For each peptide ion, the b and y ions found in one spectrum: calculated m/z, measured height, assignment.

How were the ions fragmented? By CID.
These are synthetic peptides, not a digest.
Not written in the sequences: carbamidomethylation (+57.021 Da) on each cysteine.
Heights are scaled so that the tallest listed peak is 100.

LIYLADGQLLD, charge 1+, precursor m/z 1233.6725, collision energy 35
390.24[1] [b3]  503.32[3] [b4]  574.36[3] [b5]  660.32[4] [y6]  689.39[9] [b6]  731.36[7] [y7]  746.41[3] [b7]  844.44[5] [y8]  874.47[36] [b8]  987.55[100] [b9]
1007.50[13] [y9]  1100.64[98] [b10]

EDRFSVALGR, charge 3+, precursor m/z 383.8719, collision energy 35
173.12[8] [y3++]  208.63[35] [y4++]  232.14[64] [y2]  258.17[16] [y5++]  301.68[2] [y6++]  318.14[2] [b5++]  345.22[100] [y3]  367.68[10] [b6++]  375.22[1] [y7++]  403.20[12] [b7++]
416.26[95] [y4]  453.27[1] [y8++]  459.74[11] [b8++]  515.33[7] [y5]  635.28[3] [b5]  734.35[4] [b6]  805.38[1] [b7]

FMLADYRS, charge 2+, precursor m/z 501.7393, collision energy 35
262.15[2] [y2]  279.12[24] [b2]  362.68[3] [y6++]  392.20[9] [b3]  425.21[11] [y3]  428.21[2] [y7++]  449.22[10] [b7++]  463.24[5] [b4]  540.24[13] [y4]  578.26[5] [b5]
611.28[30] [y5]  724.36[100] [y6]  855.40[2] [y7]

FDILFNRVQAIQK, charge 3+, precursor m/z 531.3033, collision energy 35
263.10[12] [b2]  376.19[11] [b3]  421.76[2] [y7++]  453.75[2] [b7++]  459.29[2] [y4]  478.79[12] [y8++]  489.27[8] [b4]  503.28[4] [b8++]  552.32[42] [y9++]  567.31[1] [b9++]
587.35[4] [y5]  608.86[40] [y10++]  636.34[2] [b5]  665.40[100] [y11++]  686.42[1] [y6]  722.92[16] [y12++]

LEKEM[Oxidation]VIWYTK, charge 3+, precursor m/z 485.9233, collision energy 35
147.11[1] [y1]  243.13[11] [b2]  248.16[4] [y2]  299.16[3] [y4++]  324.16[5] [b5++]  355.70[10] [y5++]  371.23[2] [b3]  373.69[17] [b6++]  405.23[4] [y6++]  411.22[17] [y3]
430.23[19] [b7++]  478.75[2] [y7++]  523.27[3] [b8++]  543.27[1] [y8++]  597.30[100] [y4]  604.80[2] [b9++]  607.32[93] [y9++]  647.31[7] [b5]  655.33[3] [b10++]  671.84[86] [y10++]
710.39[33] [y5]  746.38[35] [b6]  809.46[6] [y6]  859.46[5] [b7]  1085.53[1] [y8]